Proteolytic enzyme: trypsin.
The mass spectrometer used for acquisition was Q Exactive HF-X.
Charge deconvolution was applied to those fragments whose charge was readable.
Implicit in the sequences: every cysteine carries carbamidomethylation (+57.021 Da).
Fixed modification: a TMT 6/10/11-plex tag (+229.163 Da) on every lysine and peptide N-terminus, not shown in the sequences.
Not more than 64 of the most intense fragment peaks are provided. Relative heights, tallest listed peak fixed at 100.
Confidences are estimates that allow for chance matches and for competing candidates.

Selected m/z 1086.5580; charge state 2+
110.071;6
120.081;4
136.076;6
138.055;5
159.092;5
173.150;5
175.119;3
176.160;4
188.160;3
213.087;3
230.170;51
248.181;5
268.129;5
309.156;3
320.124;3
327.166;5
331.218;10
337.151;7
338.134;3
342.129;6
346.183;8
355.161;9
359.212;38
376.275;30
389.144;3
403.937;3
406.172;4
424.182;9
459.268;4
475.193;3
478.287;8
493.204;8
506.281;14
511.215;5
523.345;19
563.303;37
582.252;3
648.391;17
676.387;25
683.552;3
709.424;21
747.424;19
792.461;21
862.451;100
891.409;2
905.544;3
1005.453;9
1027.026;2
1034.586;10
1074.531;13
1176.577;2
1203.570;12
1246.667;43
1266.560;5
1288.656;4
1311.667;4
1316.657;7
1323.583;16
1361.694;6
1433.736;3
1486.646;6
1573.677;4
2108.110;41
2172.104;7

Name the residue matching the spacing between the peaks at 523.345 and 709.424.
The step is 186.079; tryptophan (W) has residue mass 186.079 and matches it.

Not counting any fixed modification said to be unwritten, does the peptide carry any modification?
Affirmative: oxidation on M11.

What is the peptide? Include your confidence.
{"EFGIADPDEIM[+15.9949]WFK": "firm, 99%"}

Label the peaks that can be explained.
120.081 (F immonium), 159.092 (W immonium), 213.087 (internal DP), 230.170 (intact tag), 331.218 (a1), 342.129 (internal PDE), 359.212 (b1), 376.275 (y1), 478.287 (a2), 506.281 (b2), 523.345 (y2), 563.303 (b3), 648.391 (a4), 676.387 (b4), 709.424 (y3), 747.424 (b5), 792.461 (y4-CH4SO), 862.451 (b6), 905.544 (y5-CH4SO), 1034.586 (y6-CH4SO), 1074.531 (b8), 1203.570 (b9), 1246.667 (y8-CH4SO), 1288.656 (a10), 1316.657 (b10), 1361.694 (y9-CH4SO), 2172.104 (parent)

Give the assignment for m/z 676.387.
The peak at m/z 676.387 is the ion b4, which here means the first 4 residues (EFGI), charge 1+.

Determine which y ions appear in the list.
y1, y2 and y3.

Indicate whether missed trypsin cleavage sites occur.
Missed cleavages: none.

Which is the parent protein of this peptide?
Peroxisomal acyl-coenzyme A oxidase 1 (ACOX1, Q15067), residues 76 to 89.